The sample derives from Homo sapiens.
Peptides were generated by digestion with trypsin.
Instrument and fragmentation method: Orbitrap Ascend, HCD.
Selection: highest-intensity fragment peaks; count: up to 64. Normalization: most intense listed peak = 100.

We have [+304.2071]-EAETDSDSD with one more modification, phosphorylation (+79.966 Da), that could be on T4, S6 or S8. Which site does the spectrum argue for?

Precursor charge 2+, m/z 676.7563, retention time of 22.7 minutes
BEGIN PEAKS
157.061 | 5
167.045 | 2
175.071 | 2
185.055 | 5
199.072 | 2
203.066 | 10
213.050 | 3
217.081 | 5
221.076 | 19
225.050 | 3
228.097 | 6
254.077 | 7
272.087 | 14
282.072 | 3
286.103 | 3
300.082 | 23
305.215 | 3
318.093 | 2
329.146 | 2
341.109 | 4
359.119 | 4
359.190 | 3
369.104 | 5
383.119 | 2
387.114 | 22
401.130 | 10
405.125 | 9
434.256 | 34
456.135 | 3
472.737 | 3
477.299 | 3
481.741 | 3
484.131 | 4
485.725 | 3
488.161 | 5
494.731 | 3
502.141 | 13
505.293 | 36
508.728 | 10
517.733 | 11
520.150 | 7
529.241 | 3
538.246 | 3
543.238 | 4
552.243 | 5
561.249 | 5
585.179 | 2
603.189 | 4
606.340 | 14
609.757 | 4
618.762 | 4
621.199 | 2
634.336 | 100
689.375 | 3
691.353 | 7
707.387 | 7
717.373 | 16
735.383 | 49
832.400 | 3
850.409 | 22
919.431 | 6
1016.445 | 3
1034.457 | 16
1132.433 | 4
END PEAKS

The modification resides on S6; written in full, [+304.2071]-EAETDS[+79.9663]DSD. The evidence from b4 at 735.383 and b5 at 850.409 fits S6 and not T4. S6 fits y2 at 221.076 and b7 at 1132.433; the alternative, S8, fails to.

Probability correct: 98%
Assigned peaks:
- int(TD-18), 199.072
- y2-18, 203.066
- int(TD), 217.081
- y2, 221.076
- tag ion, 305.215
- y3-18, 318.093
- y4-98, 405.125
- b1, 434.256
- a2, 477.299
- b2, 505.293
- y5-98, 520.150
- a3, 606.340
- y6-98, 621.199
- b3, 634.336
- a4, 707.387
- b4-18, 717.373
- b4, 735.383
- b5-18, 832.400
- b5, 850.409
- b6-98, 919.431
- b7-98, 1034.457
- b7, 1132.433